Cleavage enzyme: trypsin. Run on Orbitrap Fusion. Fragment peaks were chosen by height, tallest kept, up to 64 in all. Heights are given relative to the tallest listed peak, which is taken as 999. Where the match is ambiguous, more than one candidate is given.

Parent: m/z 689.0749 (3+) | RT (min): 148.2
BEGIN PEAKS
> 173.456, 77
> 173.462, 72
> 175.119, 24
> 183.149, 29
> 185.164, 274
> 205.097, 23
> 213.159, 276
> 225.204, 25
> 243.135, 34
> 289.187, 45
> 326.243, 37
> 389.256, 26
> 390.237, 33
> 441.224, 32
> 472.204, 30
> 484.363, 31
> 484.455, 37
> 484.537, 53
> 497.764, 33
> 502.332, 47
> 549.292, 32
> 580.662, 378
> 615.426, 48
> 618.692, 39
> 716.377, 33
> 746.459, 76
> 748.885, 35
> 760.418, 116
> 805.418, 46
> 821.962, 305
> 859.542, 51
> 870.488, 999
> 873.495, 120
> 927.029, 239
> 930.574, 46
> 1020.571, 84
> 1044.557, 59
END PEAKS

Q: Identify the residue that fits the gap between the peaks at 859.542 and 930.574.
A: The separation is 71.032, consistent with alanine (A) at residue mass 71.037.

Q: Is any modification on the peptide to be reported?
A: Negative.

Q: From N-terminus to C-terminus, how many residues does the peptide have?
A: It has 19 residues.

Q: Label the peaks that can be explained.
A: {"y16²⁺": 870.488, "y16³⁺": 580.662, "y15²⁺": 821.962, "b2": 213.159, "a2": 185.164, "y17²⁺": 927.029, "y6": 746.459, "y7": 859.542, "y4": 502.332, "y8": 930.574, "b3": 326.243, "y1": 175.119}

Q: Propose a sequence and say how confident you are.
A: VILPPAGETEKALMLLLTR
Est. probability: 99%
Not ruled out: none